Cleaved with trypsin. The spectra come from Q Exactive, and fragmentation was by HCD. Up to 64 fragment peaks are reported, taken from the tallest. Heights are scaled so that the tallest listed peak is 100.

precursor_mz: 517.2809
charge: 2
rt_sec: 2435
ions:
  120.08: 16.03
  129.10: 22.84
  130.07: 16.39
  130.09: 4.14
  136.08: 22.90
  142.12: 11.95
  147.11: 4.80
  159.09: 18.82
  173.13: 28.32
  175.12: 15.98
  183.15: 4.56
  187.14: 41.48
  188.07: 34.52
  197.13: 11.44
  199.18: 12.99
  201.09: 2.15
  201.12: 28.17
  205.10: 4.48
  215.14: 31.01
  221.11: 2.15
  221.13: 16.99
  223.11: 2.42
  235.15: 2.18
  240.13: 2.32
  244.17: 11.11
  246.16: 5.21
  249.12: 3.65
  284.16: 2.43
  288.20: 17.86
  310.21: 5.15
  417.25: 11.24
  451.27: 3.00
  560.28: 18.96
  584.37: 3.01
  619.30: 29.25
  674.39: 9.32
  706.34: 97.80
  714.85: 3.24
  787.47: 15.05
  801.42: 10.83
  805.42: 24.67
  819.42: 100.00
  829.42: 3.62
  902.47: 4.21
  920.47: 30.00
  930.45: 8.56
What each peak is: 175.12 (y1), 288.20 (y2), 417.25 (y3), 619.30 (y5), 706.34 (y6), 819.42 (y7), 920.47 (y8), 215.14 (b2), 801.42 (y7-H2O), 902.47 (y8-H2O), 197.13 (b2-H2O), 310.21 (b3-H2O), 187.14 (a2), 173.13 (int(IS-CO)), 201.12 (int(IS))
Suggested sequence: LTISSDEIR
Estimated probability: 0.99
Modified residues: none; Formula: C43H76N12O17; Calculated mass: 1032.5451 Da; Mass error: +2.0 ppm; Intensity explained: 60%; Bond coverage: 7 of 8; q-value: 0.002; Precursor neutral mass: 1032.547 Da; Specificity: one end was not made by the enzyme